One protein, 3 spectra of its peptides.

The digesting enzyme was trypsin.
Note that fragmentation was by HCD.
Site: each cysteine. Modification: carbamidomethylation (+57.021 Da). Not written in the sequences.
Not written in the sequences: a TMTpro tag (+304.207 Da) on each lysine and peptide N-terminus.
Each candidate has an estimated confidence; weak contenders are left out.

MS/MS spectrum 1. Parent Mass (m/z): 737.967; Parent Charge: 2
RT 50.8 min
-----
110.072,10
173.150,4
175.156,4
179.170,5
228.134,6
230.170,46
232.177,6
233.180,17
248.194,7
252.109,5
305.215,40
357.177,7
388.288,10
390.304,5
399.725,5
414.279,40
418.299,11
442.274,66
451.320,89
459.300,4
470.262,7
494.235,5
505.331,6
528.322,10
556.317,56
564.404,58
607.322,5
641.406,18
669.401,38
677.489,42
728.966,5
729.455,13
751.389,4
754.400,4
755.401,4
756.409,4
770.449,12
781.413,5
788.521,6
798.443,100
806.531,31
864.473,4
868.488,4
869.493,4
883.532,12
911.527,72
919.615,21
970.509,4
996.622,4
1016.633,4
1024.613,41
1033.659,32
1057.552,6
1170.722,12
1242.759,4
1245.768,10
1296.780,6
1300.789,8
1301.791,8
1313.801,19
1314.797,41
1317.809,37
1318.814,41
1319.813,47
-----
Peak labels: [(110.072, "immonium H"), (228.134, "internal-NL"), (305.215, "cleaved tag"), (357.177, "internal-NLE"), (399.725, "b4^2"), (414.279, "a1"), (442.274, "b1"), (451.320, "y1"), (470.262, "internal-NLEI"), (528.322, "a2"), (556.317, "b2"), (564.404, "y2"), (641.406, "a3"), (669.401, "b3"), (677.489, "y3"), (728.966, "parent-H2O^2"), (729.455, "parent-NH3^2"), (770.449, "a4"), (781.413, "b4-NH3"), (788.521, "y4-H2O"), (798.443, "b4"), (806.531, "y4"), (883.532, "a5"), (911.527, "b5"), (919.615, "y5"), (996.622, "a6"), (1016.633, "y6-NH3"), (1024.613, "b6"), (1033.659, "y6")]
Hits: {"HNLEIIK": "99%"}

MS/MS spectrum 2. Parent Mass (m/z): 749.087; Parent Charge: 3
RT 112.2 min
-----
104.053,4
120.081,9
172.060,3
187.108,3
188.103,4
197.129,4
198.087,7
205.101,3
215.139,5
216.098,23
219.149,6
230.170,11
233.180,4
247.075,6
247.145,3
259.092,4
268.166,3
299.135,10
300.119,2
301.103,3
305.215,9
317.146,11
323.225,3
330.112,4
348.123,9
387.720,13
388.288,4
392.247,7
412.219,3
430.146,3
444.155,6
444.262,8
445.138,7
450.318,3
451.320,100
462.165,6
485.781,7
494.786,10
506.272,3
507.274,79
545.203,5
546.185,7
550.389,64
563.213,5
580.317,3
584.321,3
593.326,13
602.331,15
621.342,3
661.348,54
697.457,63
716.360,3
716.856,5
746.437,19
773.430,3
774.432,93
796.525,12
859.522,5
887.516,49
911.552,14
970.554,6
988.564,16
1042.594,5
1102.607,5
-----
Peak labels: [(104.053, "immonium M"), (120.081, "immonium F"), (188.103, "internal-TN-CO"), (197.129, "internal-LT-H2O"), (198.087, "internal-TN-H2O"), (215.139, "internal-LT"), (216.098, "internal-TN"), (219.149, "internal-VF-CO"), (247.075, "internal-MD"), (247.145, "internal-VF"), (268.166, "internal-PGL"), (299.135, "internal-TNT-H2O"), (305.215, "cleaved tag"), (317.146, "internal-TNT"), (330.112, "internal-TMD-H2O"), (348.123, "internal-TMD"), (392.247, "b1"), (451.320, "y1"), (462.165, "internal-NTMD"), (507.274, "b2"), (550.389, "y2"), (661.348, "b4"), (697.457, "y3"), (746.437, "a5"), (774.432, "b5"), (796.525, "y4"), (859.522, "a6"), (887.516, "b6"), (911.552, "y5"), (970.554, "b7-H2O"), (988.564, "b7"), (1042.594, "y6"), (1102.607, "b8")]
Hits: {"SDPGLLTNTMDVFVK": "99%"}

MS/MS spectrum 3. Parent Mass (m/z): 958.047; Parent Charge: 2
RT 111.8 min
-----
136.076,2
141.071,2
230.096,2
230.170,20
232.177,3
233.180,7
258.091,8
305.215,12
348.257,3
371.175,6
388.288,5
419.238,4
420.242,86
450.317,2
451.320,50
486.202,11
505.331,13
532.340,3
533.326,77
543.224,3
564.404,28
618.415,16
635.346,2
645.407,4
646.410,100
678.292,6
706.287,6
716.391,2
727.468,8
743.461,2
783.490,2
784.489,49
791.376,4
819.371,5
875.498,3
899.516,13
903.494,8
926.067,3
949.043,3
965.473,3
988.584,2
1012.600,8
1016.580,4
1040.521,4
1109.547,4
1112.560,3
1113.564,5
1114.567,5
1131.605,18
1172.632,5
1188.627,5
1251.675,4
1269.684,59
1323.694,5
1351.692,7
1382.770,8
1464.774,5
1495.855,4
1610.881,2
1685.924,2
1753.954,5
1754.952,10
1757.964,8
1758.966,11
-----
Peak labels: [(136.076, "immonium Y"), (230.096, "internal-PC-CO"), (258.091, "internal-PC"), (305.215, "cleaved tag"), (371.175, "internal-LPC"), (420.242, "b1"), (451.320, "y1"), (486.202, "internal-PCLD"), (505.331, "a2"), (533.326, "b2"), (543.224, "internal-PCLDG"), (564.404, "y2"), (618.415, "a3"), (635.346, "y8^2"), (646.410, "b3"), (706.287, "internal-PCLDGY"), (727.468, "y3"), (743.461, "b4"), (784.489, "y4"), (875.498, "a5"), (899.516, "y5"), (903.494, "b5"), (949.043, "parent-H2O^2"), (988.584, "a6"), (1012.600, "y6"), (1016.580, "b6"), (1131.605, "b7"), (1172.632, "y7"), (1188.627, "b8"), (1251.675, "y8-H2O"), (1269.684, "y8"), (1323.694, "a9"), (1351.692, "b9"), (1382.770, "y9"), (1464.774, "b10"), (1495.855, "y10")]
Hits: {"DILPCLDGYLK": "99%"}

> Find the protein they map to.
DNA-dependent protein kinase catalytic subunit (PRKDC, P78527, Homo sapiens).